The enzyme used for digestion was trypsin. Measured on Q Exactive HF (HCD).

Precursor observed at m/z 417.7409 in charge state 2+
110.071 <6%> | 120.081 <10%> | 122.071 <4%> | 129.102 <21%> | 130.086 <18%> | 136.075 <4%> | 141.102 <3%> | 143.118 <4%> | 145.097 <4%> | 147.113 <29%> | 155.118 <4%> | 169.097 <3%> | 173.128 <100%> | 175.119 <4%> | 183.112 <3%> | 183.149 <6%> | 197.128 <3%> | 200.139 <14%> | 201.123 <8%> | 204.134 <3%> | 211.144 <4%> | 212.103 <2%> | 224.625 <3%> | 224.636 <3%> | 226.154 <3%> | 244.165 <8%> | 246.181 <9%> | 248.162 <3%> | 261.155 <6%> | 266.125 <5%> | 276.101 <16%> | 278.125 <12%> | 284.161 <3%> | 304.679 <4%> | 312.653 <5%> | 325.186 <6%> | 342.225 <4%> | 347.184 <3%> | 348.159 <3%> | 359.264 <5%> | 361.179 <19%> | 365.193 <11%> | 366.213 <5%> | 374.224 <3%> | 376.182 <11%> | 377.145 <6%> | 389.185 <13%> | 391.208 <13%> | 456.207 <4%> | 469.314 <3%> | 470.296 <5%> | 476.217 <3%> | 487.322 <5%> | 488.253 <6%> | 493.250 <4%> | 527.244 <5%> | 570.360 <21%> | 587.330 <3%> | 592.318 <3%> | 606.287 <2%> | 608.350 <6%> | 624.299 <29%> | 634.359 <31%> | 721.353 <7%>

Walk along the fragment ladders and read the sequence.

Since the precursor at m/z 417.7409 has charge 2+, its neutral mass is 833.467 Da.

The y series goes from the C-terminus, and its starting value is water plus a proton (19.018):
y1 147.113: +128.095 = K
y2 246.181: +99.068 = V
y3 359.264: +113.083 = L/I
y4 487.322: +128.058 = Q
y5 634.359: +147.037 = M(+15.99)
Delta mass, final y ion to intact peptide (MH+): 200.12 = a gap consistent with L/I + S, or T + V

The b-ion series, read from the N-terminus, with a start of 1.007 (one proton):
b2 201.123: +200.116 = a gap consistent with L/I + S, or T + V
b3 348.159: +147.036 = M(+15.99)
b4 476.217: +128.058 = Q
Final b -> MH+ less water: 340.25 = an open gap

Result: (200.116 Da)M(+15.99)QLVK, incomplete where a mass is shown. Any L could be I.

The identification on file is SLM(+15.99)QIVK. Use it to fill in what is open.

SL accounts for the 200.116 gap (calc. 200.116).
The peptide's calculated mass is 833.468 Da.

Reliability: high
Matched peaks:
129.102 y1-H2O
130.086 y1-NH3
147.113 y1
173.128 a2
183.112 b2-H2O
201.123 b2
244.165 y4++
246.181 y2
284.161 b3-CH4SO
342.225 y6-CH4SO++
348.159 b3
359.264 y3
374.224 y6++
389.185 int. LM(+15.99)Q
469.314 y4-H2O
470.296 y4-NH3
476.217 b4
487.322 y4
488.253 int. M(+15.99)QIV
570.360 y5-CH4SO
634.359 y5